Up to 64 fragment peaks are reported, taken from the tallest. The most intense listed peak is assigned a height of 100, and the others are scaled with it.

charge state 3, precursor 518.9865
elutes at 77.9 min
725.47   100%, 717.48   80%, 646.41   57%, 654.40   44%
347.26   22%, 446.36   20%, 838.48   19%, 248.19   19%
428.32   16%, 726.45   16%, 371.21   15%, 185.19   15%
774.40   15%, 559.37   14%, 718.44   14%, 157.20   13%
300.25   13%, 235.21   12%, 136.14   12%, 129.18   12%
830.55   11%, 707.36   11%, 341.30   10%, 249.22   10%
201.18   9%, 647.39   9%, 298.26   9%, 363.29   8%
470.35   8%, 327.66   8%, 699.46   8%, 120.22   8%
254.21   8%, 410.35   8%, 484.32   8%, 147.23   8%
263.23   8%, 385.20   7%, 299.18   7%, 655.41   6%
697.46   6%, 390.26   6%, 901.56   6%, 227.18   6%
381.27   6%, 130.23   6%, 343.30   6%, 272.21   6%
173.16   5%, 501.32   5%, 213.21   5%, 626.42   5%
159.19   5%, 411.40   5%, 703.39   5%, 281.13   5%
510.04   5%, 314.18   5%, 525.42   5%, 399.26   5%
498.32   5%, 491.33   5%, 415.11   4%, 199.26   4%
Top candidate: KLVSPEAIASLVVTK (99%)
Modified residues: none
Formula: C71H127N17O21
Theoretical neutral mass: 1553.9392 Da
Matched intensity: 64%
Bonds covered: 12 of 14
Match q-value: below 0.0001
Ion assignments:
725.47   100% (b7), 717.48   80% (y7), 646.41   57% (y6), 654.40   44% (b6 or b13²⁺)
347.26   22% (y3), 446.36   20% (y4), 838.48   19% (b8), 248.19   19% (y2)
428.32   16% (b4), 726.45   16% (b7 13C), 371.21   15% (?), 185.19   15% (?)
774.40   15% (?), 559.37   14% (y5), 718.44   14% (y7 13C), 157.20   13% (?)
300.25   13% (?), 235.21   12% (?), 136.14   12% (?), 129.18   12% (y1-H2O)
830.55   11% (y8), 707.36   11% (?), 341.30   10% (b3), 249.22   10% (?)
201.18   9% (?), 647.39   9% (y6 13C), 298.26   9% (?), 363.29   8% (b7²⁺)
470.35   8% (?), 327.66   8% (b6²⁺), 699.46   8% (y7-H2O), 120.22   8% (?)
254.21   8% (?), 410.35   8% (b4-H2O), 484.32   8% (?), 147.23   8% (y1)
263.23   8% (b5²⁺), 385.20   7% (?), 299.18   7% (?), 655.41   6% (?)
697.46   6% (?), 390.26   6% (?), 901.56   6% (y9), 227.18   6% (?)
381.27   6% (?), 130.23   6% (?), 343.30   6% (?), 272.21   6% (?)
173.16   5% (?), 501.32   5% (?), 213.21   5% (?), 626.42   5% (a6)
159.19   5% (?), 411.40   5% (?), 703.39   5% (?), 281.13   5% (?)
510.04   5% (?), 314.18   5% (?), 525.42   5% (b5), 399.26   5% (?)
498.32   5% (?), 491.33   5% (?), 415.11   4% (?), 199.26   4% (?)

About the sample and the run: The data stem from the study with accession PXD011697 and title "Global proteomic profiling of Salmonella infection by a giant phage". Derived from Salmonella phage SPN3US. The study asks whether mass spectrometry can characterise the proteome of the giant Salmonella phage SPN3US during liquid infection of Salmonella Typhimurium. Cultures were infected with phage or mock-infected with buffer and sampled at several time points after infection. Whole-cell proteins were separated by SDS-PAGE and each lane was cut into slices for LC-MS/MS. Conditions of this sample: material: cells; medium: M9CA medium with glucose. Proteins were cut into peptides with trypsin. Instrument: Orbitrap Fusion Lumos. Fragment m/z values are accurate only to about 0.5.